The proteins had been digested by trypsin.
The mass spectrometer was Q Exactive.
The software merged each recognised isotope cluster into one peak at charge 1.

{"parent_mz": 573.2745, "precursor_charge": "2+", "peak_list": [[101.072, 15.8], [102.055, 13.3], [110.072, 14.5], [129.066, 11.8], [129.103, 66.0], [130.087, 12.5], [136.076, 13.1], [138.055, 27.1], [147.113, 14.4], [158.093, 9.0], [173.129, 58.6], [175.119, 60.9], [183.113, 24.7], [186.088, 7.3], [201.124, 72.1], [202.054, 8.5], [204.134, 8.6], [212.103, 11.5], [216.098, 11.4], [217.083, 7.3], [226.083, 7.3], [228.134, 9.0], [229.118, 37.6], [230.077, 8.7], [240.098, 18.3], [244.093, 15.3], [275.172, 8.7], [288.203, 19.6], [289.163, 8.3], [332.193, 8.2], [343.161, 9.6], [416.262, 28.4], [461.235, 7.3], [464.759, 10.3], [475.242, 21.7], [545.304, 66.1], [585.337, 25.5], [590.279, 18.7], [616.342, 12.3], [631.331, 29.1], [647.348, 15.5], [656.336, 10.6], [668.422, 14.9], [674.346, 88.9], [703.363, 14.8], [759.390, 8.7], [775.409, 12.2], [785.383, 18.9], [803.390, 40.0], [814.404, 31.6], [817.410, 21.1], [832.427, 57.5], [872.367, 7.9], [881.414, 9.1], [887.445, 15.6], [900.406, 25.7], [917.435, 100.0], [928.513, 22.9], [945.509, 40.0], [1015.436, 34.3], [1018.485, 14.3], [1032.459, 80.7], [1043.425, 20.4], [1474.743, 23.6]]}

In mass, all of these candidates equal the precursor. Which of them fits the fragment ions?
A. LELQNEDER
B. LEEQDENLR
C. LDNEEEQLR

C = LDNEEEQLR. A count of matched b and y ions gives 2 for A, 3 for B and 10 for C.

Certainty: 0.99
Fragment matches: 101.072: immonium Q, 102.055: immonium E, 158.093: y1-NH3, 175.119: y1, 201.124: a2, 216.098: int NE-CO, 226.083: int NE-H2O, 229.118: b2, 230.077: int DN, 244.093: int NE, 288.203: y2, 343.161: b3, 416.262: y3, 545.304: y4, 656.336: y5-H2O, 674.346: y5, 785.383: y6-H2O, 803.390: y6, 900.406: y7-NH3, 917.435: y7, 1015.436: y8-NH3, 1032.459: y8